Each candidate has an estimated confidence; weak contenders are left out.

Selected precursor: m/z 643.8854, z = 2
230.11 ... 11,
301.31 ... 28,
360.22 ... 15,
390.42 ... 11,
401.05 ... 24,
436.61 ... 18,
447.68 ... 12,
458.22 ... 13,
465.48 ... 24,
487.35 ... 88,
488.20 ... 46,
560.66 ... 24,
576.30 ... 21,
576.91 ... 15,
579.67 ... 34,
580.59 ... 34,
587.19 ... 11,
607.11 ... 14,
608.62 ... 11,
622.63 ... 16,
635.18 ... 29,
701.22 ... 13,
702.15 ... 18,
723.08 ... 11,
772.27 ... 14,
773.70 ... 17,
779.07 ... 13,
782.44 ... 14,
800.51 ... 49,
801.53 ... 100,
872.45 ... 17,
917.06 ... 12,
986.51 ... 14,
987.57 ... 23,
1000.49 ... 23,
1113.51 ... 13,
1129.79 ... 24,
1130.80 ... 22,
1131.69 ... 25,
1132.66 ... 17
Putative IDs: {"[TMT6plex]-AADTLVAGAIR": "95%"}
Monoisotopic mass: 1285.7557 Da
Cleavages seen: 3 of 10
Residues the ladder does not order: T4-R11
Matched peaks: y5 or b3 at 487.35, y8 at 800.51, prec-H2O++ at 635.18, b1 at 301.31, y8++ at 401.05, b6-H2O or y8-H2O at 782.44, y10 at 986.51, y9++ at 458.22

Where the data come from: Organisms in this study: Homo sapiens and Mus musculus. Experimental condition: material: sorted blood reticulocytes; method: TMT multiplexed, SPS-MS3 with FAIMS; fraction: BPRP fraction 03. Enzymatic digestion was performed using trypsin. How were the ions fragmented? By CID. Fragment tolerance: 0.5 m/z.